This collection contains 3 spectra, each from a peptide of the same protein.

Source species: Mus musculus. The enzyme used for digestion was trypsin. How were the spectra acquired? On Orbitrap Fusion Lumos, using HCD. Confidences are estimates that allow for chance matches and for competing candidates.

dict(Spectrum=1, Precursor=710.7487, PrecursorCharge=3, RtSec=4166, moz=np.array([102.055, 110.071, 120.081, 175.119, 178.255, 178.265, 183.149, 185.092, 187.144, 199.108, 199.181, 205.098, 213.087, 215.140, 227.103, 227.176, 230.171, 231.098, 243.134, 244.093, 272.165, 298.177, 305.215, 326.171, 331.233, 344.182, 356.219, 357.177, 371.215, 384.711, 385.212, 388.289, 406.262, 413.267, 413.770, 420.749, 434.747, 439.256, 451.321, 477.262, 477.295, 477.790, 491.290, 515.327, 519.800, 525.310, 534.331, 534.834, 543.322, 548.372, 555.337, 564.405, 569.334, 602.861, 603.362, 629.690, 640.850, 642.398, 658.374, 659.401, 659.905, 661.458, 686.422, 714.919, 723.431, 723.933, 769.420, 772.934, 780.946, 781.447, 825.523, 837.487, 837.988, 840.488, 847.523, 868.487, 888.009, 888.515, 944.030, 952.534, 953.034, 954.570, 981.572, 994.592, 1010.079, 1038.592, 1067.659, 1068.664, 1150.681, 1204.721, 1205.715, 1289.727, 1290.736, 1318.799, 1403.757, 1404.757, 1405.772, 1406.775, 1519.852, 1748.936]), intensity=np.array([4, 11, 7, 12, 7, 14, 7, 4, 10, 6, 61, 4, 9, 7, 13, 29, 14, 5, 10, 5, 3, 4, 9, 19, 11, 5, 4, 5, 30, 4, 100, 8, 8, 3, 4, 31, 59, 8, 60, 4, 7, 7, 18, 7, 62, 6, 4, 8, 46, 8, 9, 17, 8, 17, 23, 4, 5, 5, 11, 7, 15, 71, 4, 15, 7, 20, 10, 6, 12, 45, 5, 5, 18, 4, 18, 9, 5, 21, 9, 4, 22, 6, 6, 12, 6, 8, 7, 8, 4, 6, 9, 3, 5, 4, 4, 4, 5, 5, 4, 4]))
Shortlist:
1. LLETIDQLHLEFAK(tmtpro)R (confident, 99%)
Assignments:
ion	m/z
a2	199.181
b2	227.176
y7^2 isotope	603.362
y7^2	602.861
y9-NH3^2	714.919
y10^2	780.946
y1	175.119
H immonium	110.071
cleaved tag	305.215
b4-H2O	439.256
y6 isotope	1068.664
y6	1067.659
F immonium	120.081
y8^2	659.401
y5^2	477.790
y9^2	723.431
y5	954.570
y7	1204.721
y4	825.523
y11^2	837.487
y12^2	888.009
b3	356.219
E immonium	102.055
y6^2	534.331
y13^2	952.534
y4^2	413.267

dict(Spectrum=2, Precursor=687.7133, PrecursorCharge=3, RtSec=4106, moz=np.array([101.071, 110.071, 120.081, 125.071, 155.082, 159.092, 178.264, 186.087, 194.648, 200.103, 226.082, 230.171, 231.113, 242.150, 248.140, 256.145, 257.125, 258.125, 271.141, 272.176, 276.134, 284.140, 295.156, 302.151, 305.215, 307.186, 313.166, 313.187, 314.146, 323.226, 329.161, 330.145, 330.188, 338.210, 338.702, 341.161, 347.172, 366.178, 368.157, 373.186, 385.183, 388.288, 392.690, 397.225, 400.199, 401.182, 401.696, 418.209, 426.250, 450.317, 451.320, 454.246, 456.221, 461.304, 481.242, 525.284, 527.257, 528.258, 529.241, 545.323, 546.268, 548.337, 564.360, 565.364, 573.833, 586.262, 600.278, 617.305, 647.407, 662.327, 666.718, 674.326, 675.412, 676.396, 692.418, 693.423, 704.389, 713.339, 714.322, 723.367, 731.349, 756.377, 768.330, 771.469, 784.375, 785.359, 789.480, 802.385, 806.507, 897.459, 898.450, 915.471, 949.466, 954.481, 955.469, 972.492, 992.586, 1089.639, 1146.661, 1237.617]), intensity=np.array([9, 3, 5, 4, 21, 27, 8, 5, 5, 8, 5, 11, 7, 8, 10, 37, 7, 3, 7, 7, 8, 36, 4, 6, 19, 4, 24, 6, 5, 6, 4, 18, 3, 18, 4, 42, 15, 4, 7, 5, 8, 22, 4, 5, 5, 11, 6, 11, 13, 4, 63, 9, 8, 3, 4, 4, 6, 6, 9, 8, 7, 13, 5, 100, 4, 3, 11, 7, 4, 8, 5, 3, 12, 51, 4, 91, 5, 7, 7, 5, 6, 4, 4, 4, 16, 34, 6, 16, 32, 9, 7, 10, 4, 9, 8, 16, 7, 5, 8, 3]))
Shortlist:
1. QFAAQANAIGPWIQNK(tmtpro) (confident, 99%)
Assignments:
ion	m/z
y2	565.364
y3	693.423
y1	451.320
y3-NH3	676.396
int. GPW	341.161
int. PW-CO	256.145
int. PW	284.140
b8-NH3	785.359
y4	806.507
W immonium	159.092
int. GP	155.082
cleaved tag	305.215
b3-NH3	330.145
b8	802.385
b10	972.492
b8-H2O	784.375
b3	347.172
y2-NH3	548.337
y3-H2O	675.412
b6-NH3	600.278
b4-NH3	401.182
b4	418.209
b9	915.471
a2	248.140
b5-NH3	529.241
b10-H2O	954.481
a1	101.071
b9-H2O	897.459
int. IGPW	454.246
b10-NH3	955.469
int. AQ	200.103
int. AQAN	385.183
y6^2	545.323
b2	276.134
y7	1146.661
int. IQ	242.150
b6	617.305
b7-H2O	713.339
int. ANA	257.125
b7-NH3	714.322
b5	546.268
b9-NH3	898.450
y5	992.586
int. AAQ	271.141
b7	731.349
b5-H2O	528.258
y4-NH3	789.480
F immonium	120.081
y6	1089.639
int. AN	186.087
int. QAN	314.146
int. PWI	397.225
b4-H2O	400.199
int. PWIQ	525.284
b3-H2O	329.161
y3-NH3^2	338.702
y7^2	573.833
b2-H2O	258.125
b12-H2O	1237.617

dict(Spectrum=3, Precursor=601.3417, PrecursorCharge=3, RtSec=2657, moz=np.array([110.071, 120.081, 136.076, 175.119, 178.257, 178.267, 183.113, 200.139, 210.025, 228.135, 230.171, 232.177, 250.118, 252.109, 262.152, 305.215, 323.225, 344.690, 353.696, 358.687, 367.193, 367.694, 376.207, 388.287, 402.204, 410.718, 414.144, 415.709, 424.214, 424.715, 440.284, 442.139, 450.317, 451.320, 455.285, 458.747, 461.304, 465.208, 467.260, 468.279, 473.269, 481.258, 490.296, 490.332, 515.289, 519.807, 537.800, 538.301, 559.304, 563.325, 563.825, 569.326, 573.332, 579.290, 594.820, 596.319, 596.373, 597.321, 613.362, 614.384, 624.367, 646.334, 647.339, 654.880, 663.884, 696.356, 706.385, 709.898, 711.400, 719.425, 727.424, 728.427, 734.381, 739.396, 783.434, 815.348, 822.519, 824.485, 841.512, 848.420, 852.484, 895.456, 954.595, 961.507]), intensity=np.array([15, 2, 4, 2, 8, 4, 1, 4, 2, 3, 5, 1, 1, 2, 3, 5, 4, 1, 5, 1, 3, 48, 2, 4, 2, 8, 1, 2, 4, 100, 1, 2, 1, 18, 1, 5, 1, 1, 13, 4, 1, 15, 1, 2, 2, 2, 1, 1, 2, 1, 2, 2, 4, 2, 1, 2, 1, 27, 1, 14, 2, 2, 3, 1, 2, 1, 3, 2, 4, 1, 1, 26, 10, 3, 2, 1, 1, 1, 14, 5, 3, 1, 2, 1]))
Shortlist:
1. (tmtpro)-YEHNIINYK(tmtpro) (confident, 99%)
Assignments:
ion	m/z
b4^2	424.715
b3^2	367.694
b2	597.321
y3	728.427
y1	451.320
H immonium	110.071
b5^2	481.258
y2	614.384
y4	841.512
b3	734.381
cleaved tag	305.215
b4	848.420
y3-NH3	711.400
int. NI-CO	200.139
Y immonium	136.076
b1	468.279
a3	706.385
int. NI	228.135
b4-H2O^2	415.709
int. HN	252.109
y5	954.595
a2	569.326
b7^2	594.820
y4-NH3	824.485
y2-H2O	596.373
b3-H2O^2	358.687
b6^2 isotope	538.301
a1	440.284
b6^2	537.800
b5	961.507

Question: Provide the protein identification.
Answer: Alpha-actinin-2 (Actn2, Q9JI91).

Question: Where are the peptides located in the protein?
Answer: LLETIDQLHLEFAKR (510-524), QFAAQANAIGPWIQNK (641-656), YEHNIINYK (681-689).

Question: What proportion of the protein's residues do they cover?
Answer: 4% of the protein: 40 of 894 residues.